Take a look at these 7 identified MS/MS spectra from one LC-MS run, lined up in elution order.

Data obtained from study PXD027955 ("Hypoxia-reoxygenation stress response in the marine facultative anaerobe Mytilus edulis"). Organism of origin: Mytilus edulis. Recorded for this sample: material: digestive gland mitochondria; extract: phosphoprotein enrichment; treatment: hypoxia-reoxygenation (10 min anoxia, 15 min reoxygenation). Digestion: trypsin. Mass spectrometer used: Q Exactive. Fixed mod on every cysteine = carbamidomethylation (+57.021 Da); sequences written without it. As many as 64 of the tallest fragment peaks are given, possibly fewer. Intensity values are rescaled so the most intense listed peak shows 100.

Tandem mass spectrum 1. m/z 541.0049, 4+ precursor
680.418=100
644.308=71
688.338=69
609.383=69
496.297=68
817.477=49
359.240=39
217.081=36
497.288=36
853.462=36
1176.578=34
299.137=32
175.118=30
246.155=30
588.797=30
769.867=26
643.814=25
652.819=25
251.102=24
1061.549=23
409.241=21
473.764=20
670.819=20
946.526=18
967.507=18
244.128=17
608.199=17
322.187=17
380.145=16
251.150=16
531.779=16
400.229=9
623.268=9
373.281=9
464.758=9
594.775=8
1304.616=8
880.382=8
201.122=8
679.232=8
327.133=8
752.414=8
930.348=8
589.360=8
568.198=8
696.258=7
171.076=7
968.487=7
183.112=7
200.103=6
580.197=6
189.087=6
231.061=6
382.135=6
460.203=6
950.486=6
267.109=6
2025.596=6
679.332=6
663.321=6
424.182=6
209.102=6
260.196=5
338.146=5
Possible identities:
1. SGVTDYYAQDDEHALHIAR: firm
Precursor mass error: +1.5 ppm
Share of listed intensity explained: 77%
Bond coverage: 15 of 18
Residues the ladder does not order: S1-V3, T4-D5
Fragment matches:
680.418=100 (y6)
644.308=71 (y11-NH3++)
688.338=69 (y12++)
609.383=69 (y5)
496.297=68 (y4)
817.477=49 (y7)
359.240=39 (y3)
217.081=36 (TD internal)
497.288=36 (n/a)
853.462=36 (n/a)
1176.578=34 (y10)
299.137=32 (YY-CO internal)
175.118=30 (y1)
246.155=30 (y2)
588.797=30 (y10++)
769.867=26 (y13++)
643.814=25 (y11-H2O++)
652.819=25 (y11++)
251.102=24 (n/a)
1061.549=23 (y9)
409.241=21 (y7++)
473.764=20 (y8++)
670.819=20 (n/a)
946.526=18 (y8)
967.507=18 (n/a)
244.128=17 (b3)
608.199=17 (n/a)
322.187=17 (HAL internal)
380.145=16 (TDY internal)
251.150=16 (LH internal)
531.779=16 (n/a)
400.229=9 (n/a)
623.268=9 (b6)
373.281=9 (n/a)
464.758=9 (y8-H2O++)
594.775=8 (n/a)
1304.616=8 (y11)
880.382=8 (n/a)
201.122=8 (VT internal)
679.232=8 (n/a)
327.133=8 (YY internal)
752.414=8 (n/a)
930.348=8 (n/a)
589.360=8 (n/a)
568.198=8 (n/a)
696.258=7 (n/a)
171.076=7 (n/a)
968.487=7 (n/a)
183.112=7 (VT-H2O internal)
200.103=6 (AQ internal)
580.197=6 (n/a)
189.087=6 (TD-CO internal)
231.061=6 (DD internal)
382.135=6 (DEH internal)
460.203=6 (b5)
950.486=6 (n/a)
267.109=6 (EH internal)
2025.596=6 (n/a)
679.332=6 (y12-H2O++)
663.321=6 (n/a)
424.182=6 (n/a)
209.102=6 (HA internal)
260.196=5 (n/a)
338.146=5 (EHA internal)

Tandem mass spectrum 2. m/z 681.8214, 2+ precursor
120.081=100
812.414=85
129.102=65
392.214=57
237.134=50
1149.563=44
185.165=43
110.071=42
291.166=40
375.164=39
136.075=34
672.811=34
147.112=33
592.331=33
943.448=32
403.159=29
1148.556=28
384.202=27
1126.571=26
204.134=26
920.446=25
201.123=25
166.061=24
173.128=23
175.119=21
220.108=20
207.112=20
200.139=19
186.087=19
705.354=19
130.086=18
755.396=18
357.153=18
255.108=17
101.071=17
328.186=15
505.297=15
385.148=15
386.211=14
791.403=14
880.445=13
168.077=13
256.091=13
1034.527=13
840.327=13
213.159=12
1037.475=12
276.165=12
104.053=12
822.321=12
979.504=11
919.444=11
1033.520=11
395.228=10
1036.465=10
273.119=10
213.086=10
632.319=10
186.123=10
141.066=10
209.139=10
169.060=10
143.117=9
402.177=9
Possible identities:
1. QGSFMGYSITSGK: firm
Precursor mass error: -0.2 ppm
Share of listed intensity explained: 54%
Bond coverage: 11 of 12
Residues the ladder does not order: Q1-G2
Fragment matches:
120.081=100 (immonium F)
812.414=85 (y8)
129.102=65 (y1-H2O)
392.214=57 (y4)
237.134=50 (n/a)
1149.563=44 (n/a)
185.165=43 (n/a)
110.071=42 (n/a)
291.166=40 (y3)
375.164=39 (n/a)
136.075=34 (immonium Y)
672.811=34 (parent-H2O++)
147.112=33 (y1)
592.331=33 (y6)
943.448=32 (y9)
403.159=29 (b4-NH3)
1148.556=28 (n/a)
384.202=27 (n/a)
1126.571=26 (n/a)
204.134=26 (y2)
920.446=25 (n/a)
201.123=25 (SI internal)
166.061=24 (n/a)
173.128=23 (SI-CO internal)
175.119=21 (n/a)
220.108=20 (n/a)
207.112=20 (n/a)
200.139=19 (n/a)
186.087=19 (b2)
705.354=19 (n/a)
130.086=18 (y1-NH3)
755.396=18 (y7)
357.153=18 (n/a)
255.108=17 (b3-H2O)
101.071=17 (a1)
328.186=15 (n/a)
505.297=15 (y5)
385.148=15 (n/a)
386.211=14 (n/a)
791.403=14 (n/a)
880.445=13 (n/a)
168.077=13 (b2-H2O)
256.091=13 (b3-NH3)
1034.527=13 (n/a)
840.327=13 (b8-H2O)
213.159=12 (n/a)
1037.475=12 (n/a)
276.165=12 (n/a)
104.053=12 (immonium M)
822.321=12 (n/a)
979.504=11 (n/a)
919.444=11 (n/a)
1033.520=11 (n/a)
395.228=10 (n/a)
1036.465=10 (n/a)
273.119=10 (b3)
213.086=10 (n/a)
632.319=10 (n/a)
186.123=10 (y2-H2O)
141.066=10 (n/a)
209.139=10 (n/a)
169.060=10 (b2-NH3)
143.117=9 (n/a)
402.177=9 (b4-H2O)

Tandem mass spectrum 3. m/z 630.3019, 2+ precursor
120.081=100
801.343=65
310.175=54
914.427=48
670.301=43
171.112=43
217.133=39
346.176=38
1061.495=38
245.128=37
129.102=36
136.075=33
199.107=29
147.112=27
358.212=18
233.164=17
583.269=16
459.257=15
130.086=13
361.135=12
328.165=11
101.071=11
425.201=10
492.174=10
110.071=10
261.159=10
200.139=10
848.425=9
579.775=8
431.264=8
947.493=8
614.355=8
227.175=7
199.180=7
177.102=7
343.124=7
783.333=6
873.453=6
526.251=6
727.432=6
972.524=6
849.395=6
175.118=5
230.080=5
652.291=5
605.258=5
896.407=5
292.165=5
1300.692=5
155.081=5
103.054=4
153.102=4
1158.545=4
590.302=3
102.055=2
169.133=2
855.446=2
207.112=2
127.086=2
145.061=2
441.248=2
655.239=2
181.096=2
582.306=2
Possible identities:
1. TPFLMSGTDYK: firm
Precursor mass error: -0.9 ppm
Share of listed intensity explained: 83%
Bond coverage: 10 of 10
Residues the ladder does not order: none
Fragment matches:
120.081=100 (immonium F)
801.343=65 (y7)
310.175=54 (y2)
914.427=48 (y8)
670.301=43 (y6)
171.112=43 (a2)
217.133=39 (PF-CO internal)
346.176=38 (b3)
1061.495=38 (y9)
245.128=37 (PF internal)
129.102=36 (y1-H2O)
136.075=33 (immonium Y)
199.107=29 (b2)
147.112=27 (y1)
358.212=18 (PFL internal)
233.164=17 (FL-CO internal)
583.269=16 (y5)
459.257=15 (b4)
130.086=13 (y1-NH3)
361.135=12 (SGTD internal)
328.165=11 (b3-H2O)
101.071=11 (n/a)
425.201=10 (y3)
492.174=10 (n/a)
110.071=10 (n/a)
261.159=10 (FL internal)
200.139=10 (n/a)
848.425=9 (n/a)
579.775=8 (y10++)
431.264=8 (a4)
947.493=8 (n/a)
614.355=8 (n/a)
227.175=7 (n/a)
199.180=7 (n/a)
177.102=7 (n/a)
343.124=7 (n/a)
783.333=6 (y7-H2O)
873.453=6 (n/a)
526.251=6 (y4)
727.432=6 (n/a)
972.524=6 (n/a)
849.395=6 (n/a)
175.118=5 (n/a)
230.080=5 (n/a)
652.291=5 (y6-H2O)
605.258=5 (n/a)
896.407=5 (y8-H2O)
292.165=5 (y2-H2O)
1300.692=5 (n/a)
155.081=5 (n/a)
103.054=4 (n/a)
153.102=4 (n/a)
1158.545=4 (y10)
590.302=3 (b5)
102.055=2 (n/a)
169.133=2 (n/a)
855.446=2 (n/a)
207.112=2 (n/a)
127.086=2 (n/a)
145.061=2 (SG internal)
441.248=2 (b4-H2O)
655.239=2 (n/a)
181.096=2 (b2-H2O)
582.306=2 (n/a)

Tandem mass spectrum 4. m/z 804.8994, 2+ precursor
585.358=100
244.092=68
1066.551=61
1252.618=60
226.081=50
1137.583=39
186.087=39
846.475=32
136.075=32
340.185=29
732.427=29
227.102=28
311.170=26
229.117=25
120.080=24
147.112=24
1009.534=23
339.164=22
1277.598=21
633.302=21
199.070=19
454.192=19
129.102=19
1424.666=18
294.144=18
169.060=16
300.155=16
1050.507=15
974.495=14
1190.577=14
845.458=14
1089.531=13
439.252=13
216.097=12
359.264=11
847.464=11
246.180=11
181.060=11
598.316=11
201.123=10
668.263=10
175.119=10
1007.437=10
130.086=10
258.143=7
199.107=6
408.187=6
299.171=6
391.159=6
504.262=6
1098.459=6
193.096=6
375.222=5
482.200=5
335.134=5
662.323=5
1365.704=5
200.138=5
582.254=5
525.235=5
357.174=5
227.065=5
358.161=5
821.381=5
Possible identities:
1. ENIDAGYNFPEIVK: firm
Precursor mass error: +0.7 ppm
Share of listed intensity explained: 68%
Bond coverage: 11 of 13
Residues the ladder does not order: E1-N2, P10-E11
Fragment matches:
585.358=100 (y5)
244.092=68 (b2)
1066.551=61 (y9)
1252.618=60 (y11)
226.081=50 (b2-H2O)
1137.583=39 (y10)
186.087=39 (n/a)
846.475=32 (y7)
136.075=32 (immonium Y)
340.185=29 (PEI internal)
732.427=29 (y6)
227.102=28 (PE internal)
311.170=26 (n/a)
229.117=25 (ID internal)
120.080=24 (immonium F)
147.112=24 (y1)
1009.534=23 (y8)
339.164=22 (b3-H2O)
1277.598=21 (n/a)
633.302=21 (n/a)
199.070=19 (n/a)
454.192=19 (b4-H2O)
129.102=19 (y1-H2O)
1424.666=18 (n/a)
294.144=18 (n/a)
169.060=16 (n/a)
300.155=16 (IDA internal)
1050.507=15 (n/a)
974.495=14 (n/a)
1190.577=14 (n/a)
845.458=14 (n/a)
1089.531=13 (n/a)
439.252=13 (PEIV internal)
216.097=12 (a2)
359.264=11 (y3)
847.464=11 (n/a)
246.180=11 (y2)
181.060=11 (n/a)
598.316=11 (n/a)
201.123=10 (ID-CO internal)
668.263=10 (n/a)
175.119=10 (n/a)
1007.437=10 (n/a)
130.086=10 (y1-NH3)
258.143=7 (n/a)
199.107=6 (PE-CO internal)
408.187=6 (n/a)
299.171=6 (n/a)
391.159=6 (n/a)
504.262=6 (n/a)
1098.459=6 (n/a)
193.096=6 (n/a)
375.222=5 (n/a)
482.200=5 (GYNF internal)
335.134=5 (GYN internal)
662.323=5 (n/a)
1365.704=5 (y12)
200.138=5 (n/a)
582.254=5 (b6-H2O)
525.235=5 (n/a)
357.174=5 (b3)
227.065=5 (b2-NH3)
358.161=5 (n/a)
821.381=5 (n/a)

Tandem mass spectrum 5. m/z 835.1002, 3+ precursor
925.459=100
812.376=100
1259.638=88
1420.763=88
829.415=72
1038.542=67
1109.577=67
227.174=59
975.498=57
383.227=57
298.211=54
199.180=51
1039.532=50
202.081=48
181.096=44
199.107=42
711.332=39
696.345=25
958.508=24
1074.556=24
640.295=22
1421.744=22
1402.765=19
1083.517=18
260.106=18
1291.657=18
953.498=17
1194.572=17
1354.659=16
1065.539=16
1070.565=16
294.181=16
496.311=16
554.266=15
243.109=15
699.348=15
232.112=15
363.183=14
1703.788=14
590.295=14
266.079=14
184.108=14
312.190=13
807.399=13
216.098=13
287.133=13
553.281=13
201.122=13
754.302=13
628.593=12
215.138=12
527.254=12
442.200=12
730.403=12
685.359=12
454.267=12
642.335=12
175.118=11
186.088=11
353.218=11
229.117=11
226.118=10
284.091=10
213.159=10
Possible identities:
1. QMPTIAANQQPTIAIITANYSEK: good
Precursor mass error: -0.0 ppm
Share of listed intensity explained: 65%
Bond coverage: 10 of 22
Residues the ladder does not order: Q1-M2, P3-A6, A7-Q10, P11-I13, N19-Y20, S21-K23
Fragment matches:
925.459=100 (y8)
812.376=100 (y7)
1259.638=88 (n/a)
1420.763=88 (y13)
829.415=72 (parent-NH3+++)
1038.542=67 (y9)
1109.577=67 (y10)
227.174=59 (II internal)
975.498=57 (n/a)
383.227=57 (PTIA internal)
298.211=54 (IAI internal)
199.180=51 (II-CO internal)
1039.532=50 (n/a)
202.081=48 (n/a)
181.096=44 (PT-H2O internal)
199.107=42 (PT internal)
711.332=39 (y6)
696.345=25 (b7-NH3)
958.508=24 (n/a)
1074.556=24 (n/a)
640.295=22 (y5)
1421.744=22 (n/a)
1402.765=19 (y13-H2O)
1083.517=18 (b10)
260.106=18 (b2)
1291.657=18 (n/a)
953.498=17 (n/a)
1194.572=17 (n/a)
1354.659=16 (n/a)
1065.539=16 (y20-NH3++)
1070.565=16 (n/a)
294.181=16 (PTI-H2O internal)
496.311=16 (PTIAI internal)
554.266=15 (b5-NH3)
243.109=15 (NQ internal)
699.348=15 (n/a)
232.112=15 (a2)
363.183=14 (y3)
1703.788=14 (n/a)
590.295=14 (n/a)
266.079=14 (n/a)
184.108=14 (n/a)
312.190=13 (PTI internal)
807.399=13 (n/a)
216.098=13 (n/a)
287.133=13 (TAN internal)
553.281=13 (b5-H2O)
201.122=13 (n/a)
754.302=13 (n/a)
628.593=12 (n/a)
215.138=12 (TI internal)
527.254=12 (n/a)
442.200=12 (ANQQ internal)
730.403=12 (n/a)
685.359=12 (n/a)
454.267=12 (PTIAA internal)
642.335=12 (b6)
175.118=11 (n/a)
186.088=11 (AN internal)
353.218=11 (n/a)
229.117=11 (n/a)
226.118=10 (QP internal)
284.091=10 (n/a)
213.159=10 (n/a)

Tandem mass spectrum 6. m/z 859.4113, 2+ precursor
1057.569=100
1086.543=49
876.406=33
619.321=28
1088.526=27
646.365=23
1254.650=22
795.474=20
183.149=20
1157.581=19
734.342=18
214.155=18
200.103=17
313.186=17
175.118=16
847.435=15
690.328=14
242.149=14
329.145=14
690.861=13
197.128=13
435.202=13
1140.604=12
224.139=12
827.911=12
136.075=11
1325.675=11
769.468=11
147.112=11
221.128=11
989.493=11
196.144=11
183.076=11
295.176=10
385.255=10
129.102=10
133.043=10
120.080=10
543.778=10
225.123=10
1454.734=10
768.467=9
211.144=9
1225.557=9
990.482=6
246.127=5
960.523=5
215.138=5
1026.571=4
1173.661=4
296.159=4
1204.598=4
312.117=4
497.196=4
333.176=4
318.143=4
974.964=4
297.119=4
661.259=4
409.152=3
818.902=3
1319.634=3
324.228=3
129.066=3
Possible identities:
1. AQEANM[Oxidation]PLLDAIMER: good
Precursor mass error: -5.5 ppm
Share of listed intensity explained: 36%
Bond coverage: 10 of 14
Residues the ladder does not order: A1-Q2, A4-N5, A11-I12, M13-E14
Fragment matches:
1057.569=100 (y9)
1086.543=49 (n/a)
876.406=33 (n/a)
619.321=28 (y5)
1088.526=27 (n/a)
646.365=23 (n/a)
1254.650=22 (y11-CH4SO)
795.474=20 (n/a)
183.149=20 (n/a)
1157.581=19 (n/a)
734.342=18 (y6)
214.155=18 (n/a)
200.103=17 (b2)
313.186=17 (n/a)
175.118=16 (y1)
847.435=15 (y7)
690.328=14 (n/a)
242.149=14 (n/a)
329.145=14 (b3)
690.861=13 (n/a)
197.128=13 (n/a)
435.202=13 (y3)
1140.604=12 (y10-CH4SO)
224.139=12 (n/a)
827.911=12 (n/a)
136.075=11 (n/a)
1325.675=11 (n/a)
769.468=11 (n/a)
147.112=11 (n/a)
221.128=11 (n/a)
989.493=11 (n/a)
196.144=11 (n/a)
183.076=11 (b2-NH3)
295.176=10 (n/a)
385.255=10 (n/a)
129.102=10 (n/a)
133.043=10 (n/a)
120.080=10 (n/a)
543.778=10 (n/a)
225.123=10 (n/a)
1454.734=10 (y13-CH4SO)
768.467=9 (n/a)
211.144=9 (n/a)
1225.557=9 (n/a)
990.482=6 (n/a)
246.127=5 (n/a)
960.523=5 (y8)
215.138=5 (n/a)
1026.571=4 (n/a)
1173.661=4 (n/a)
296.159=4 (n/a)
1204.598=4 (y10)
312.117=4 (b3-NH3)
497.196=4 (b5-NH3)
333.176=4 (n/a)
318.143=4 (n/a)
974.964=4 (n/a)
297.119=4 (n/a)
661.259=4 (b6)
409.152=3 (n/a)
818.902=3 (n/a)
1319.634=3 (n/a)
324.228=3 (PLL internal)
129.066=3 (n/a)

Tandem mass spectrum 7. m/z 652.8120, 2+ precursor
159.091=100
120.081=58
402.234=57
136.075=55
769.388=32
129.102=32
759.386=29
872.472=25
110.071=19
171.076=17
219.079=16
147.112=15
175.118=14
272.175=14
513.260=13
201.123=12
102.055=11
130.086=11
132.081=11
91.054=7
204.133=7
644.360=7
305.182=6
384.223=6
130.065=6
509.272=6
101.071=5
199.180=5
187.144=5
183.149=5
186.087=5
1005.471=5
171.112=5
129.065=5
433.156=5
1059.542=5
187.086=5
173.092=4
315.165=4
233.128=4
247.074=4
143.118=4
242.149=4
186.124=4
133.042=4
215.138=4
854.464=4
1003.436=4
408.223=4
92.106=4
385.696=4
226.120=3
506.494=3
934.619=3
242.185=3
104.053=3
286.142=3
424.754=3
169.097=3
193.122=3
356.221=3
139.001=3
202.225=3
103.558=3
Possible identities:
1. DMWIDLEPTGK: firm
Precursor mass error: -1.8 ppm
Share of listed intensity explained: 48%
Bond coverage: 8 of 10
Residues the ladder does not order: D1-M2, L6-E7
Fragment matches:
159.091=100 (immonium W)
120.081=58 (n/a)
402.234=57 (y4)
136.075=55 (n/a)
769.388=32 (n/a)
129.102=32 (y1-H2O)
759.386=29 (y7)
872.472=25 (y8)
110.071=19 (n/a)
171.076=17 (n/a)
219.079=16 (a2)
147.112=15 (y1)
175.118=14 (n/a)
272.175=14 (n/a)
513.260=13 (y5-H2O)
201.123=12 (n/a)
102.055=11 (immonium E)
130.086=11 (y1-NH3)
132.081=11 (n/a)
91.054=7 (n/a)
204.133=7 (y2)
644.360=7 (y6)
305.182=6 (y3)
384.223=6 (y4-H2O)
130.065=6 (n/a)
509.272=6 (n/a)
101.071=5 (n/a)
199.180=5 (n/a)
187.144=5 (n/a)
183.149=5 (n/a)
186.087=5 (n/a)
1005.471=5 (n/a)
171.112=5 (n/a)
129.065=5 (n/a)
433.156=5 (b3)
1059.542=5 (n/a)
187.086=5 (n/a)
173.092=4 (n/a)
315.165=4 (n/a)
233.128=4 (n/a)
247.074=4 (b2)
143.118=4 (n/a)
242.149=4 (n/a)
186.124=4 (y2-H2O)
133.042=4 (n/a)
215.138=4 (n/a)
854.464=4 (y8-H2O)
1003.436=4 (n/a)
408.223=4 (n/a)
92.106=4 (n/a)
385.696=4 (n/a)
226.120=3 (n/a)
506.494=3 (n/a)
934.619=3 (n/a)
242.185=3 (n/a)
104.053=3 (immonium M)
286.142=3 (n/a)
424.754=3 (n/a)
169.097=3 (n/a)
193.122=3 (n/a)
356.221=3 (n/a)
139.001=3 (n/a)
202.225=3 (n/a)
103.558=3 (n/a)